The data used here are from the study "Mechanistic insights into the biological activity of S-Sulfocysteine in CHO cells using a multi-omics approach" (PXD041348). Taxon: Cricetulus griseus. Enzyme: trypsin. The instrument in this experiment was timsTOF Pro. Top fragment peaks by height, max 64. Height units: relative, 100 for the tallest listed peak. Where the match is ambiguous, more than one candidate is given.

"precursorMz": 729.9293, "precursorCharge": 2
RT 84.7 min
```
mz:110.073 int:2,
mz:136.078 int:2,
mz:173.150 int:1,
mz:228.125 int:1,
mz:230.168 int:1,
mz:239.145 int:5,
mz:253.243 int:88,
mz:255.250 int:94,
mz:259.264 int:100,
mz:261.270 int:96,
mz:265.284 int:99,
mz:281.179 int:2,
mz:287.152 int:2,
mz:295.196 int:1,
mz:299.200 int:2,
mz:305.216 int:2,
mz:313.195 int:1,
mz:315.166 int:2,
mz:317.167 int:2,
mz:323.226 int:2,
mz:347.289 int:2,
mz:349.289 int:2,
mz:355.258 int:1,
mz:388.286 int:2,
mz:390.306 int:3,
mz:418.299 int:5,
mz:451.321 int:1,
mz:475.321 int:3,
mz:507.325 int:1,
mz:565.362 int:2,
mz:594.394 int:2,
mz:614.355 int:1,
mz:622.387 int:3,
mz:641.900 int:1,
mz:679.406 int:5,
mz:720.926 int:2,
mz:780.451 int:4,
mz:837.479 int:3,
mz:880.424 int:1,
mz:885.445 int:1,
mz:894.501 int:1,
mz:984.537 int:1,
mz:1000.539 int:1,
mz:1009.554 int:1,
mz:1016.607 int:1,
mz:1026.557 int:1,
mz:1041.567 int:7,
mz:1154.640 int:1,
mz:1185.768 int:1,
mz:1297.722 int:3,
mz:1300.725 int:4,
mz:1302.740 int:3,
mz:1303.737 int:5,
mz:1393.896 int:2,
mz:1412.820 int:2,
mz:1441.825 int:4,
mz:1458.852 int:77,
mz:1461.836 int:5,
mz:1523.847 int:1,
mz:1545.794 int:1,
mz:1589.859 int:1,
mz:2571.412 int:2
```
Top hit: [+304.2071]-IGFGTNNK[+304.2071] - 90%
PTMs: a TMTpro tag on the N-terminus and a TMTpro tag on K8; Molecular formula: C53[13C]14H109N13[15N]4O18; Calculated mass: 1457.8488 Da; Intensity explained: 18%; Bonds covered: 7 of 7
Peak identities:
ion	m/z
y1	451.32
y2	565.36
y5	837.48
y6	984.54
y7	1041.57
b1	418.30
b2	475.32
b3	622.39
b4	679.41
b5	780.45
b6	894.50
a1	390.31
a3	594.39
prec-H2O++	720.93
prec	1458.85
cleaved tag	305.22